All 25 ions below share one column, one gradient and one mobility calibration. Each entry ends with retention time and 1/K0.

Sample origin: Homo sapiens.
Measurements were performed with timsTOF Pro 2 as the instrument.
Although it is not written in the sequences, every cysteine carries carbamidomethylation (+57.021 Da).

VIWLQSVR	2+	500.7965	28.4	0.811
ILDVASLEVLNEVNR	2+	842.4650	37.4	1.115
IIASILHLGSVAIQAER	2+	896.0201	34.6	1.142
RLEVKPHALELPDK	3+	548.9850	15.3	0.799
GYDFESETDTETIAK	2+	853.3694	21.2	1.047
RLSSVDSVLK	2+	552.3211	14.0	0.866
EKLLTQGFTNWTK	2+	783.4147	23.5	1.020
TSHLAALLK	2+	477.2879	16.6	0.804
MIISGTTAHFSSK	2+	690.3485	15.7	0.994
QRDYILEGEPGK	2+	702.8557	13.1	0.947
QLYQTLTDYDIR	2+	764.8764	28.5	0.993
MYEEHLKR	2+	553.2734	5.2	0.846
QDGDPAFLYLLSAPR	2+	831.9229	40.3	1.025
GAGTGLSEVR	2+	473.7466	8.5	0.785
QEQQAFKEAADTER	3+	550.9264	7.6	0.816
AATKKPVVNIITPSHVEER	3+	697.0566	12.0	0.889
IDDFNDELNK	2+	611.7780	17.2	0.872
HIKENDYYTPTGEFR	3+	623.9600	14.0	0.831
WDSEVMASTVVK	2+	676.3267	24.4	0.931
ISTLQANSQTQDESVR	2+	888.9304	10.2	1.038
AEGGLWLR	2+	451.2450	23.9	0.793
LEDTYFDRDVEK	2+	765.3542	17.1	0.984
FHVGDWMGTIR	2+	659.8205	29.3	0.917
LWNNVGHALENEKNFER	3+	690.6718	21.4	0.920
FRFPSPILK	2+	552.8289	28.2	0.864